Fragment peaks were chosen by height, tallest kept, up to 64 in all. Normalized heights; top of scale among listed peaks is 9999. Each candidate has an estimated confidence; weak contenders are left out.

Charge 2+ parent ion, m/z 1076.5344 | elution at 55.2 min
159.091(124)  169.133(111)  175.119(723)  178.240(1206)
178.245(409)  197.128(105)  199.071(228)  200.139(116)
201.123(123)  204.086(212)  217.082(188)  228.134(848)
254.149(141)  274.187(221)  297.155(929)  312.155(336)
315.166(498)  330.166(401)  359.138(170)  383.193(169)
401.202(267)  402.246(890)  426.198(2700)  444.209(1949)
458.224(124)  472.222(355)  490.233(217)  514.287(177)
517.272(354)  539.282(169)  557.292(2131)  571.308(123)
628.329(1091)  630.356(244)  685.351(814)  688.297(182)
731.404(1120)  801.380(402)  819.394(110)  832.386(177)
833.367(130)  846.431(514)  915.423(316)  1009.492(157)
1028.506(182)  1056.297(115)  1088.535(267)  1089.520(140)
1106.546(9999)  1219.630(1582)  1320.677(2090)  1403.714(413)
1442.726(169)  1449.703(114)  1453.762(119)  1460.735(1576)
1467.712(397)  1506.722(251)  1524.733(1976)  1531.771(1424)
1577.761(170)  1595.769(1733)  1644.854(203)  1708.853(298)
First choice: [Carbamyl]-ALSEIAGM[Oxidation]TLPYDTLDQVR
Estimated confidence: very likely
Mods: carbamylation on the N-terminus and oxidation on M8 | Elemental formula: C92H150N24O33S | Theoretical neutral mass: 2151.0518 Da | Precursor mass error: +1.1 ppm | Bonds covered: 17 of 18 | Species: Homo sapiens | Observed mass: 2151.054 Da
Fragment assignments: 175.119: y1, 199.071: internal-SE-18, 200.139: a2, 201.123: internal-LS, 217.082: internal-SE, 228.134: b2, 274.187: y2, 297.155: b3-18, 312.155: internal-LSE-18, 315.166: b3, 330.166: internal-LSE, 401.202: internal-SEIA, 402.246: y3, 426.198: b4-18, 444.209: b4, 458.224: internal-TLDQ, 517.272: y4, 539.282: b5-18, 557.292: b5, 628.329: b6, 630.356: y5, 685.351: b7, 731.404: y6, 832.386: b8, 846.431: y7, 915.423: b9-18, 1009.492: y8, 1028.506: b10-18, 1088.535: y9-18, 1089.520: y9-17, 1106.546: y9, 1219.630: y10, 1320.677: y11, 1403.714: y12-64, 1449.703: y12-18, 1460.735: y13-64, 1467.712: y12, 1506.722: y13-18, 1524.733: y13, 1531.771: y14-64, 1577.761: y14-18, 1595.769: y14, 1644.854: y15-64, 1708.853: y15

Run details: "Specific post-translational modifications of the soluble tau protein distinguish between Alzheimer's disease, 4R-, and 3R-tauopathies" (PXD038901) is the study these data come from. Source organism: Homo sapiens. Sample details: material: post mortem brain cortex. Proteins were digested with trypsin. How were the spectra acquired? On Orbitrap Fusion Lumos, using HCD.